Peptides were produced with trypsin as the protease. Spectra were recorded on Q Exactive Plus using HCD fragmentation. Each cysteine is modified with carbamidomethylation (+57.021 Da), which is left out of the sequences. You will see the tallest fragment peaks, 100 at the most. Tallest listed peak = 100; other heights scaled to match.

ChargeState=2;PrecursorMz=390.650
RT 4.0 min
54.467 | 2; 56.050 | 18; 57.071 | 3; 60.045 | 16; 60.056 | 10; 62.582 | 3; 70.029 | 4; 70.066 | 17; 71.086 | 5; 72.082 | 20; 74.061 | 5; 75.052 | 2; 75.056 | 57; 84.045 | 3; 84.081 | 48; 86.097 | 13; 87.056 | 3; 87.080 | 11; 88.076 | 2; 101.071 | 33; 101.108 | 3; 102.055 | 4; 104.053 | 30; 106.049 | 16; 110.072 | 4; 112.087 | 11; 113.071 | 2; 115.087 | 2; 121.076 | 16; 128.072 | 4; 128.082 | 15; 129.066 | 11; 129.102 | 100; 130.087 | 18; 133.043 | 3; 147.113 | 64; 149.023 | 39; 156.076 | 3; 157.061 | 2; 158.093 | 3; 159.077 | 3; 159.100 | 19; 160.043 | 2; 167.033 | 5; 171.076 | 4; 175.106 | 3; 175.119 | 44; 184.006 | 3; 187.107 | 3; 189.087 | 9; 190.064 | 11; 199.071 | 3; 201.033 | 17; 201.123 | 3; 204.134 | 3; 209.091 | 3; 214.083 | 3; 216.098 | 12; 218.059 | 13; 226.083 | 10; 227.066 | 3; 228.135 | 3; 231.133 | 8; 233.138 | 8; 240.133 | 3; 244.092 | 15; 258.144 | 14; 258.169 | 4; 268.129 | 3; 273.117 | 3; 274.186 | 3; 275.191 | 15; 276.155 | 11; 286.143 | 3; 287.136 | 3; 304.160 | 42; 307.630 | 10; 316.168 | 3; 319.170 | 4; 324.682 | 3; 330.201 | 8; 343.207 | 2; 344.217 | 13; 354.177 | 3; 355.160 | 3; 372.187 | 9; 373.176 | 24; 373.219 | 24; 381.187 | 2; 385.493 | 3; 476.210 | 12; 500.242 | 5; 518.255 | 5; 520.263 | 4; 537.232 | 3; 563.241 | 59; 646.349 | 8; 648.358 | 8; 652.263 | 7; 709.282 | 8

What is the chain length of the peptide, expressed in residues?
A total of 7 residues.

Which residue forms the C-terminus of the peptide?
R, arginine.

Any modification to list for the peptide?
Negative.

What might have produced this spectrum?
GCSGDER (0.90)

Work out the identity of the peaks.
  60.045 imm(S)
  84.045 imm(E-H2O)
  102.055 imm(E)
  112.087 imm(R-NH3)
  133.043 imm(C(cam))
  158.093 y1-NH3
  175.119 y1
  190.064 a2
  218.059 b2
  273.117 y5-H2O^2
  287.136 y2-NH3
  304.160 y2
  476.210 y4
  563.241 y5